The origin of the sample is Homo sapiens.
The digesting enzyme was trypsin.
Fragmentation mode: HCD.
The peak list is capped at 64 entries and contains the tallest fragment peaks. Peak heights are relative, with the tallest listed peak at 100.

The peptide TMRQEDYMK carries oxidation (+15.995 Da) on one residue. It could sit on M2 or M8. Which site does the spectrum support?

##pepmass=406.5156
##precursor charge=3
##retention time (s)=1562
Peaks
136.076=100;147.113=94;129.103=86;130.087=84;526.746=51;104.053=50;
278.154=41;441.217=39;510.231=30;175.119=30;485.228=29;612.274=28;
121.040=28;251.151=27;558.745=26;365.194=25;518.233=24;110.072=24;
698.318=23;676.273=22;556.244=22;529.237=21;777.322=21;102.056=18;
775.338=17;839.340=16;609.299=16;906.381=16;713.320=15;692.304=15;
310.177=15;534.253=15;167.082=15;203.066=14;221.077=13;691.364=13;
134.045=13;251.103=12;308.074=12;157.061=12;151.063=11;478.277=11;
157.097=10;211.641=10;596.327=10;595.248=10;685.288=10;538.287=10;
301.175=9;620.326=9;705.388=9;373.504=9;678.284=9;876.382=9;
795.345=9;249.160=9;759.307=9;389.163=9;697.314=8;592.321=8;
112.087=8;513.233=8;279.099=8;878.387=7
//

Take y2 at 278.154, y3 at 441.217 and y7^2+ at 485.228: this evidence fits M2 and not M8. TM(ox)RQEDYMK, with M2 as the site.

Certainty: very strong, 99%
Ions assigned: 147.113: y1, 278.154: y2, 441.217: y3, 556.244: y4, 685.288: y5, 485.228: y7^2+, 558.745: y8^2+, 777.322: b6, 389.163: b6^2+, 129.103: y1-H2O, 130.087: y1-NH3, 526.746: y8-CH4SO^2+, 713.320: b6-CH4SO, 759.307: b6-H2O, 876.382: b7-CH4SO, 529.237: internal RQED, 102.056: imm E, 104.053: imm M, 112.087: imm R-NH3, 136.076: imm Y